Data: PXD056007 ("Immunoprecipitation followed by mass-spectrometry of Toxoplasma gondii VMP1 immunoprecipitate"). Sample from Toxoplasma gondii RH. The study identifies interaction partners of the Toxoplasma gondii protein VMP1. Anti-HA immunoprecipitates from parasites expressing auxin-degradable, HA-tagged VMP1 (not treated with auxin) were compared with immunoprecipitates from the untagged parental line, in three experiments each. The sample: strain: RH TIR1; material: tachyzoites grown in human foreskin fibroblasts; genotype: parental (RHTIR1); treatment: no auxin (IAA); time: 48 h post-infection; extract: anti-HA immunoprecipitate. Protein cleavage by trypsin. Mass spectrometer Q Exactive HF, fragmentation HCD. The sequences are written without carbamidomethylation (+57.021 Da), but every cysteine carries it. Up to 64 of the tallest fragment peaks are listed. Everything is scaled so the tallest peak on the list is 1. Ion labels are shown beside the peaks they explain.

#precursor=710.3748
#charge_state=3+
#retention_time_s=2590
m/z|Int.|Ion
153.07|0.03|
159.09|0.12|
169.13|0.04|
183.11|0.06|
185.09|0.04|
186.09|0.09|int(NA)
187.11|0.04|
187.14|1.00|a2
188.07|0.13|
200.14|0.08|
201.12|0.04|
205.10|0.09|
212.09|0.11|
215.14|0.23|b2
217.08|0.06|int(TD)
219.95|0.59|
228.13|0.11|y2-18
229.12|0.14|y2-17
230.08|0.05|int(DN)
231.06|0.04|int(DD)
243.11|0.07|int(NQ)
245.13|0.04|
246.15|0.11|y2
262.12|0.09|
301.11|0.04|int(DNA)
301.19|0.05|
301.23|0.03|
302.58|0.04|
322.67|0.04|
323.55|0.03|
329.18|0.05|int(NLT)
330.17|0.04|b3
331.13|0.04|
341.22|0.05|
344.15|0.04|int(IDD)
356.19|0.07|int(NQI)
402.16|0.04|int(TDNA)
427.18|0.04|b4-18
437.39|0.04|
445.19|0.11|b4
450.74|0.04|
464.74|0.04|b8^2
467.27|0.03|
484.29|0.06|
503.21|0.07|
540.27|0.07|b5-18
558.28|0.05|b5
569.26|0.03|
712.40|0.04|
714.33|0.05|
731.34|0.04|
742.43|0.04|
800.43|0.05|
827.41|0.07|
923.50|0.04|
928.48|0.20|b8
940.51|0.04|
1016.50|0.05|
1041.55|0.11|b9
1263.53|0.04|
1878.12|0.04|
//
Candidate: TIDDLKNQILNLTTDNANI (high)
Mods: none
Formula: C90H153N25O34
Monoisotopic mass: 2128.1012 Da
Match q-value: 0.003
Taxon: Homo sapiens
Specificity: one end was not made by the enzyme
Residues whose order the peaks leave open: T1-I2, K6-Q8, L10-A17, N18-I19